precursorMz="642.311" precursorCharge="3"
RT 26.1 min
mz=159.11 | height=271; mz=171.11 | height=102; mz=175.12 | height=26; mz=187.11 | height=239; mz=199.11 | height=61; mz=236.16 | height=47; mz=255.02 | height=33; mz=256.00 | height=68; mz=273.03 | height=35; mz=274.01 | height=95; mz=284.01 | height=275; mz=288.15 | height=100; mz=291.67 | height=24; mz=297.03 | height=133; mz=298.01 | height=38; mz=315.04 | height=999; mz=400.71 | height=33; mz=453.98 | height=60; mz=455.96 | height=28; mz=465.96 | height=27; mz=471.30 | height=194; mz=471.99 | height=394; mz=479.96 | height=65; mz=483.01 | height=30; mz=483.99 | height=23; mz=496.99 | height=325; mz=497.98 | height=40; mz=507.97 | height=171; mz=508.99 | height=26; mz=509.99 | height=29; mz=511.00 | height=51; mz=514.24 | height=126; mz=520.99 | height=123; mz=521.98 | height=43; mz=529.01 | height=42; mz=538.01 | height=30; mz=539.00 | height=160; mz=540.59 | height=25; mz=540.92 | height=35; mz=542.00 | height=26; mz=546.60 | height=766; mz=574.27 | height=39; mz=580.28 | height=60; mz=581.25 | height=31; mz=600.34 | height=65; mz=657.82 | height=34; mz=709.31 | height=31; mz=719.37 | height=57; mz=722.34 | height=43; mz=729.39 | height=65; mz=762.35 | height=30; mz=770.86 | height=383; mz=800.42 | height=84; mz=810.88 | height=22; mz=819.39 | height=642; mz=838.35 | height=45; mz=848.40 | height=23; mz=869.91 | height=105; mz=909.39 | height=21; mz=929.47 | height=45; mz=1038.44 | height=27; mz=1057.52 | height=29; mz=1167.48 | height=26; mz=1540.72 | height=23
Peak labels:
m/z 175.12: y1
m/z 471.30: y4
m/z 236.16: y4^2
m/z 600.34: y5
m/z 729.39: y6
m/z 800.42: y7
m/z 400.71: y7^2
m/z 929.47: y8
m/z 1057.52: y9
m/z 657.82: y11^2
m/z 722.34: y12^2
m/z 1540.72: y13
m/z 770.86: y13^2
m/z 819.39: y14^2
m/z 546.60: y14^3
m/z 869.91: y15^2
m/z 580.28: y15^3
m/z 187.11: b2
m/z 288.15: b3
m/z 291.67: y5-H2O^2
m/z 762.35: y13-NH3^2
m/z 810.88: y14-NH3^2
m/z 159.11: a2
m/z 581.25: internal PPEEQ
m/z 709.31: internal PPEEQQ
Match: SVTPPEEQQEAEEPKAR (confidence 99%)
Formula: C80H129N23O32 | Share of listed intensity explained: 46% | Protein's organism: Homo sapiens

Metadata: The material is from Homo sapiens. Digest: trypsin. The method of fragmentation was HCD.